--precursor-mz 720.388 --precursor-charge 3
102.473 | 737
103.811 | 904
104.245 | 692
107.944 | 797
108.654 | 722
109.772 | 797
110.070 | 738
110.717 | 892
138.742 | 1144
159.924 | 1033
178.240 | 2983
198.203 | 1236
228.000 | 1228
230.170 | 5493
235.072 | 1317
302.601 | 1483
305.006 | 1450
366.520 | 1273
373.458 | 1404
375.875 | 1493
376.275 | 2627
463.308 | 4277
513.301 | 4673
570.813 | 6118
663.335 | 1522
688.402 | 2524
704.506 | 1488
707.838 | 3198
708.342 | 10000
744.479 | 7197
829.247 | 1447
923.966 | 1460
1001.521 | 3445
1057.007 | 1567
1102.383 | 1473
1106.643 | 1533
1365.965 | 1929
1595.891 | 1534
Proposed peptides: {"[+229.1629]-K[+229.1629]HWDDC[+57.0215]DPALSK[+229.1629]": "good"}
Modified residues: a TMT 6/10/11-plex tag on the N-terminus, a TMT 6/10/11-plex tag on K1, carbamidomethylation on C6 and a TMT 6/10/11-plex tag on K12; Formula: C87[13C]12H154N21[15N]3O27S; Calculated mass: 2158.1450 Da; Share of listed intensity explained: 52%; Backbone bonds with an ion: 5 of 11; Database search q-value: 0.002; Protein match: Histidine-rich glycoprotein (HRG, A0ABI7ZG80); Residues: 101-112; Precursor neutral mass: 2158.142 Da
Explained peaks:
376.275	y1
463.308	y2
744.479	y5
513.301	b4++
570.813	b5++
708.342	b7++
1001.521	y7-H2O
110.070	imm H
230.170	intact tag

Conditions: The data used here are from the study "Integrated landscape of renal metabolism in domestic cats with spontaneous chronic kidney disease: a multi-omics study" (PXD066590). The sample under study is from Felis catus. Conditions of this sample: material: kidney medulla. Digestion protease: trypsin. Instrument: Orbitrap Fusion Lumos.